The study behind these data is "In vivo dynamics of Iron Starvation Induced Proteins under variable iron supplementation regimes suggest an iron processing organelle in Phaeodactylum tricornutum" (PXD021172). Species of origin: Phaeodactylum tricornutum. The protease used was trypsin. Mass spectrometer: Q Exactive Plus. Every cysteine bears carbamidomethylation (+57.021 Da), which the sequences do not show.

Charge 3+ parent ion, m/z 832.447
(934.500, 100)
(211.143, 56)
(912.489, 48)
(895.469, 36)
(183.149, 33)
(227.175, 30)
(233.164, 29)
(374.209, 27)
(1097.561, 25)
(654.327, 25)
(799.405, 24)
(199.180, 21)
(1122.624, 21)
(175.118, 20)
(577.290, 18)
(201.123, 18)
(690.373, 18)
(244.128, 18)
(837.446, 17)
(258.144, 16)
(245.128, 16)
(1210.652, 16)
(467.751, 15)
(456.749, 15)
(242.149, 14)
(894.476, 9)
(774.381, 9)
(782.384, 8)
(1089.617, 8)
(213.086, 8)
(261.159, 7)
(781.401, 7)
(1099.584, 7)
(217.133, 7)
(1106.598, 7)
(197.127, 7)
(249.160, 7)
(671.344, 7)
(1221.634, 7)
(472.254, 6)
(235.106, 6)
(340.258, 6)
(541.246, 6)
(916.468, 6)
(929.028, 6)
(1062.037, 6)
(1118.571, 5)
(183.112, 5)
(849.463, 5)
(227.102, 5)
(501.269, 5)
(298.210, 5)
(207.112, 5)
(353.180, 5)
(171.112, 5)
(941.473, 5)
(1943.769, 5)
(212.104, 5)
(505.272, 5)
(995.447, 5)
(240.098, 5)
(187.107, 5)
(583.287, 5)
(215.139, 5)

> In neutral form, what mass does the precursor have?
Using (m/z − 1.00728) × 3, the mass is 2494.319 Da.

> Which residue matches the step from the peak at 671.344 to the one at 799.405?
The gap amounts to 128.061; the matching residue is glutamine (Q) at residue mass 128.059.

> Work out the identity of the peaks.
  934.500 y8
  211.143 internal IP
  912.489 b8
  895.469 b8-NH3
  183.149 internal IP-CO
  233.164 internal FL-CO
  1097.561 y9
  654.327 b6-NH3
  799.405 b7
  1122.624 b10
  577.290 y5
  690.373 y6
  837.446 y7
  245.128 internal PF
  1210.652 y10
  467.751 y8++
  242.149 internal QI
  894.476 b8-H2O
  782.384 b7-NH3
  261.159 internal FL
  781.401 b7-H2O
  217.133 internal PF-CO
  671.344 b6
  472.254 internal PFLN
  583.287 b5-NH3

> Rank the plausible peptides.
QPFLNAQIPLYLYPFLNTQSK
Chance of being right: 0.99

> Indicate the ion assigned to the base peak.
m/z 934.500 = y8; the last 8 residues (PFLNTQSK), charge 1+.

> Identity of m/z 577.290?
m/z 577.290 corresponds to y5, i.e. the last 5 residues (NTQSK), charge 1+.